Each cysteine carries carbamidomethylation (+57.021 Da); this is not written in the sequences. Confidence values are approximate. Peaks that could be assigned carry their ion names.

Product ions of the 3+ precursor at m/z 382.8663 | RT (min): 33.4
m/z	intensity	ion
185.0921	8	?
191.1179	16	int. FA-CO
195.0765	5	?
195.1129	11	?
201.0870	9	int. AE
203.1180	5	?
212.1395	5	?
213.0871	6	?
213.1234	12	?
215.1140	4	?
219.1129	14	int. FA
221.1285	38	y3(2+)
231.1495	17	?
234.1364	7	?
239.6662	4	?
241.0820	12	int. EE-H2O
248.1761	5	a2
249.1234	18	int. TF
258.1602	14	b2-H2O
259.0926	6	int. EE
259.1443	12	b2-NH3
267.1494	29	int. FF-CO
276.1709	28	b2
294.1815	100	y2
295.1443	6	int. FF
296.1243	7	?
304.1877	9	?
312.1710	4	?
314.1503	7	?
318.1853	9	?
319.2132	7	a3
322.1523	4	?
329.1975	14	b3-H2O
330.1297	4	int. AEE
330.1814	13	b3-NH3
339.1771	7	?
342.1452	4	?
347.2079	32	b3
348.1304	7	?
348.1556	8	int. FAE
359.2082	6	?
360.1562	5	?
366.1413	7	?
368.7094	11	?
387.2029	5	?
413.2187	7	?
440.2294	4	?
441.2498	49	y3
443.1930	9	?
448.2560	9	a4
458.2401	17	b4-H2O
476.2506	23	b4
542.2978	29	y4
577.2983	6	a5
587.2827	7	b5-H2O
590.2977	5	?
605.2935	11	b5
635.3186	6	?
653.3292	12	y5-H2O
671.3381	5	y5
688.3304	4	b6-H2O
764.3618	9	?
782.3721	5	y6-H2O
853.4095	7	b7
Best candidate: KFAEETFFK
P(correct): 99%
Explained intensity: 72% | Cleavages seen: 6 of 8 | Source protein: Calnexin-like protein (CTHT_0053590, G0SBH4) | Organism: Chaetomium thermophilum

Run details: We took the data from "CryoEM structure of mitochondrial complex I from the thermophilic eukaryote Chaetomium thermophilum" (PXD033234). Biological source: Thermochaetoides thermophila. The protease used was trypsin. Instrument: Orbitrap Fusion Lumos, HCD.